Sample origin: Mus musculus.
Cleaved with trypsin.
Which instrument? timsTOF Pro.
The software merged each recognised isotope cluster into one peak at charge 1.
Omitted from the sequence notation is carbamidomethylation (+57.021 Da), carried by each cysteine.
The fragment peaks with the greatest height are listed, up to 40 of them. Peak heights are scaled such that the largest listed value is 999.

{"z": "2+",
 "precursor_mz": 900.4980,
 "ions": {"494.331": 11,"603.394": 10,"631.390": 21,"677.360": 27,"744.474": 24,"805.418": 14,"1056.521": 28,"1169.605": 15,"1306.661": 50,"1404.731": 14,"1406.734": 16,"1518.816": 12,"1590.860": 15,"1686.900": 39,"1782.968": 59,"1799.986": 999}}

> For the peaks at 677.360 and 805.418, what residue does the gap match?
The residue matching the gap of 128.058 is glutamine (Q), residue mass 128.059.

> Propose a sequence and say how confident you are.
LPAIVHINHQPYLER
Certainty: near certain, 99%
Alternatives: nothing close

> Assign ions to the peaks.
1799.986 = precursor+; 1306.661 = y10+; 1686.900 = y14+; 1056.521 = y8+; 677.360 = y5+; 744.474 = b7+; 631.390 = b6+; 1169.605 = y9+; 805.418 = y6+; 1518.816 = y12+; 494.331 = b5+; 603.394 = a6+

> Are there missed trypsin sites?
Zero.

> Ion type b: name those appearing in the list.
b5, b6 and b7.